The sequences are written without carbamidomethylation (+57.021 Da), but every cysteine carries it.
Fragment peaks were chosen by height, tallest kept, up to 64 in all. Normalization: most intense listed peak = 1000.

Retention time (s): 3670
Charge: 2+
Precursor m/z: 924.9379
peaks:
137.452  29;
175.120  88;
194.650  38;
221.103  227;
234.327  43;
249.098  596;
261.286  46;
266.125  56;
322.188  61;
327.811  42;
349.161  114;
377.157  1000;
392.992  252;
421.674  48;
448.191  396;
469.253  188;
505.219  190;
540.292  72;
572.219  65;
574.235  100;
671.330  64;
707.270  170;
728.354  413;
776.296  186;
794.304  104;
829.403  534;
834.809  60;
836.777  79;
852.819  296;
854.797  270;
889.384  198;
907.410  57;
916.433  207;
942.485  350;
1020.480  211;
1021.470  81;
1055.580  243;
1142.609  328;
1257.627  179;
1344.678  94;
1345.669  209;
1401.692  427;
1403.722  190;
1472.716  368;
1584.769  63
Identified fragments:
  175.120 y1
  221.103 a2
  249.098 b2
  266.125 int HQ
  322.188 y2
  349.161 a3
  377.157 b3
  448.191 b4
  469.253 y3
  505.219 b5
  540.292 y4
  574.235 b6-18
  671.330 y5
  707.270 b7
  728.354 y6
  776.296 b8-18
  794.304 b8
  829.403 y7
  889.384 b9-18
  916.433 prec-17^2
  942.485 y8
  1020.480 b10
  1055.580 y9
  1142.609 y10
  1257.627 y11
  1344.678 y12
  1401.692 y13
  1472.716 y14
Rank 1: (pyro)-QHQAGSDSLLTGMAFFR (0.99)
Mods: cyclisation to pyroglutamate on the N-terminus
Theoretical neutral mass: 1847.8625 Da
Precursor mass error: -0.7 ppm
Intensity explained: 79%
Bonds covered: 15 of 16
Organism: Homo sapiens
Order not fixed by the main ion series: Q1-H2

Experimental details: Material from Homo sapiens was analysed. The proteins had been digested by trypsin. The technique used to fragment the peptides was HCD.